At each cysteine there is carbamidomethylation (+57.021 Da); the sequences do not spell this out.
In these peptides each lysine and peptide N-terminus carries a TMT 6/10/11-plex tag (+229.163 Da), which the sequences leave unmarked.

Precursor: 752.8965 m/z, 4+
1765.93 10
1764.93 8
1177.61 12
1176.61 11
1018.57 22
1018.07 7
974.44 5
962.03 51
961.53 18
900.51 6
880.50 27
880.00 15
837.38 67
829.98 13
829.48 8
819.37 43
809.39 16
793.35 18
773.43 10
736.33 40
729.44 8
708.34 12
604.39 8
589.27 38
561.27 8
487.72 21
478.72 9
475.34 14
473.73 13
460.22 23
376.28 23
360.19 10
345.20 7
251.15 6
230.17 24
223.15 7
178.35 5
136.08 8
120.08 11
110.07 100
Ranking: {"DDEFTHLYTLIVRPD[Dehydrated]NTYEVK": "more likely than not", "DDEFTHLYTLIVRPDNT[Dehydrated]YEVK": "less likely"}
Too few site-determining ions to place the modification firmly.
Precursor neutral mass: 3007.557 Da
What each peak is (first sequence): imm H 110.07; b5 837.38; b5-H2O 819.37; b4 736.33; b3 589.27; y13++ isotope 880.50; cleaved tag 230.17; y1 376.28; b2 460.22; b6++ 487.72; y14++ 961.53; a5 809.39; y13++ 880.00; y2 475.34; y12++ isotope 829.98; a4 708.34; y8 isotope 1177.61; y8 1176.61; imm F 120.08; b6-H2O++ 478.72; imm Y 136.08; y3 604.39; a3 561.27; y12++ 829.48; y15++ 1018.07; b1 345.20; internal-HL-CO 223.15; internal-HL 251.15; b6 974.44

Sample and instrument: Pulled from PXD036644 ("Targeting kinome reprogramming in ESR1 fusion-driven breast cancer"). Species in the dataset: Homo sapiens and Mus musculus. The sample was digested using trypsin. Acquisition details: instrument LTQ Orbitrap, fragmentation HCD.